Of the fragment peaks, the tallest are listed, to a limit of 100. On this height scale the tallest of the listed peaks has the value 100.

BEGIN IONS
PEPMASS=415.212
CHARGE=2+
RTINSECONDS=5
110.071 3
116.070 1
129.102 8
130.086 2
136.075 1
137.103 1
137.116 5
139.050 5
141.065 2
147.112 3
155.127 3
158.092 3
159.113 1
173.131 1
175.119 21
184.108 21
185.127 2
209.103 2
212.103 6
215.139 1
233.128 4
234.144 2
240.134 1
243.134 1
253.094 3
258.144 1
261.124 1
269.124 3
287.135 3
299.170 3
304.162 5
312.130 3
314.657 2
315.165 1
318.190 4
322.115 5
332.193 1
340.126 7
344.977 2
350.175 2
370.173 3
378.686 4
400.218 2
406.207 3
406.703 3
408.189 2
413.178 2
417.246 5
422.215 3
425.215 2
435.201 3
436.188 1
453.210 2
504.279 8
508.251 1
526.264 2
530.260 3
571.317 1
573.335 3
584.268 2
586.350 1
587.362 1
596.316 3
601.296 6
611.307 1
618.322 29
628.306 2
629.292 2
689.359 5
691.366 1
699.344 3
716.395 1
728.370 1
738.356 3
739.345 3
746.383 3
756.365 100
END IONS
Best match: (+26)-NASNLER
Conf.: 0.85
Modifications: an acetaldehyde adduct on the N-terminus | Monoisotopic mass: 828.4090 Da | Backbone bonds with an ion: 5 of 6 | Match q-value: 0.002 | Taxon: Homo sapiens | Neutral mass: 828.409 Da
Identified fragments: {"b1+": 141.065, "y1-NH3+": 158.092, "y1+": 175.119, "a2+": 184.108, "b2+": 212.103, "y2-NH3+": 287.135, "y2+": 304.162, "int SNL": 315.165, "y3-NH3+": 400.218, "precursor-H2O++": 406.207, "precursor-NH3++": 406.703, "b4+": 413.178, "y3+": 417.246, "b5-H2O+": 508.251, "b5+": 526.264, "y5-NH3+": 601.296, "y5+": 618.322, "y6+": 689.359}

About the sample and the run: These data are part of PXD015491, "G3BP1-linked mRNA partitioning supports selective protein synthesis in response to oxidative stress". The sample derives from Homo sapiens. Sample conditions: strain: PC-3; material: cells; extract: streptavidin pull-down of APEX-biotinylated proteins; silac mix: light empty-vector APEX control and heavy APEX-G3BP1. Cleaved with trypsin. Acquired on Orbitrap Fusion Lumos with HCD.